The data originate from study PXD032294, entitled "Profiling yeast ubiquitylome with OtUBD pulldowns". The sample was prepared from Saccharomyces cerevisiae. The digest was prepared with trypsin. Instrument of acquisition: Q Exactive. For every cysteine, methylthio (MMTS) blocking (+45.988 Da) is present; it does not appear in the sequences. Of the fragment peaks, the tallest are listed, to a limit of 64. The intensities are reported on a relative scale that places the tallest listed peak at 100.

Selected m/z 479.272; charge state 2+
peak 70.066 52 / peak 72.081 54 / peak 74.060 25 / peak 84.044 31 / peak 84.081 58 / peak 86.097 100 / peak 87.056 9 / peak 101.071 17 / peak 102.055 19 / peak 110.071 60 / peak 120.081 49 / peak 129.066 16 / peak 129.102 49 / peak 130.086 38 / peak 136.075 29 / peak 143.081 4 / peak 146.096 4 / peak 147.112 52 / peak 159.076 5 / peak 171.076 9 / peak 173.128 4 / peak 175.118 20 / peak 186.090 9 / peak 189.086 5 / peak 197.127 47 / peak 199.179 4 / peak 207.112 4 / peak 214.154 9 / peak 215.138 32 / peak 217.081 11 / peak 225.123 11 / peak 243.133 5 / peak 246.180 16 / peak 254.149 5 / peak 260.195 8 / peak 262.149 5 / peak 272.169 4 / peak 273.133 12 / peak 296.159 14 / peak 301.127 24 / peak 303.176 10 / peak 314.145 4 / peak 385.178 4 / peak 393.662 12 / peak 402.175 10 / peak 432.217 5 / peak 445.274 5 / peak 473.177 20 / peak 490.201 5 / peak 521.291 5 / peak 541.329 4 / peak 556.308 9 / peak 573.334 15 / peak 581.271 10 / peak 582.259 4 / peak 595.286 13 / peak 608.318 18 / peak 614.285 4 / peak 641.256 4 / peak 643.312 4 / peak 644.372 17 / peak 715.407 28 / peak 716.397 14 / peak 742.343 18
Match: ELAAQNAIK - 99%
Elemental formula: C41H72N12O14; Taxon: Saccharomyces cerevisiae; Neutral mass: 956.529 Da
Peak assignments: 86.097: L/I immonium, 84.081: K-NH3 immonium, 147.112: y1, 129.102: y1-H2O, 130.086: y1-NH3, 215.138: a2, 84.044: E-H2O immonium, 715.407: y7, 102.055: a1, 101.071: Q immonium, 644.372: y6, 573.334: y5, 296.159: b3-H2O, 225.123: b2-H2O, 87.056: N immonium, 556.308: y5-NH3, 260.195: y2, 243.133: b2, 445.274: y4, 385.178: internal-AAQN, 314.145: internal-AQN